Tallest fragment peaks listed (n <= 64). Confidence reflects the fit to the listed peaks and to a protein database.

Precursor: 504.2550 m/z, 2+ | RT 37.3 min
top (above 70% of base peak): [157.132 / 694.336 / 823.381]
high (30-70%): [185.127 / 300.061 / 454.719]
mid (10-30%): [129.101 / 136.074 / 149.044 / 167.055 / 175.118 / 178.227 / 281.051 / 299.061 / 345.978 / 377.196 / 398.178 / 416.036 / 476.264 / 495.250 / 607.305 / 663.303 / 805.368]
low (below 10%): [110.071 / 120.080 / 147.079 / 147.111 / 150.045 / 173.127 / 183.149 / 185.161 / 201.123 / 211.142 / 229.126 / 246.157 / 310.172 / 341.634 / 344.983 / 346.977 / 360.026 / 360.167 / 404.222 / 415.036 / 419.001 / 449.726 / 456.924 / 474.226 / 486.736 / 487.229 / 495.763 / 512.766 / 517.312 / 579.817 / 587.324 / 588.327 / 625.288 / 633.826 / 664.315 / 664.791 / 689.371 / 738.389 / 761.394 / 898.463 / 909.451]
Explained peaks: 823.381 y7 | 157.132 a2 | 694.336 y6 | 185.127 b2 | 476.264 y4 | 607.305 y5 | 805.368 y7-H2O | 175.118 y1 | 377.196 y3 | 495.250 precursor-H2O++ | 360.167 y3-NH3 | 246.157 y2 | 229.126 y2-NH3
Proposed peptide: ALESMVMAR
Confidence: 99%
Chemical formula: C41H74N12O13S2
Calculated monoisotopic mass: 1006.4940 Da
Matched intensity: 46%
Bond coverage: 7 of 8
Specificity: one end was not made by the enzyme

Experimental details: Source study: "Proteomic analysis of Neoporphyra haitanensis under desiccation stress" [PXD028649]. This one is from Pyropia haitanensis. Sample details: material: thalli; treatment: desiccation to 5% relative water content. Proteins were proteolysed with trypsin. Peptides were fragmented with HCD and the spectra were recorded on Orbitrap Fusion Lumos.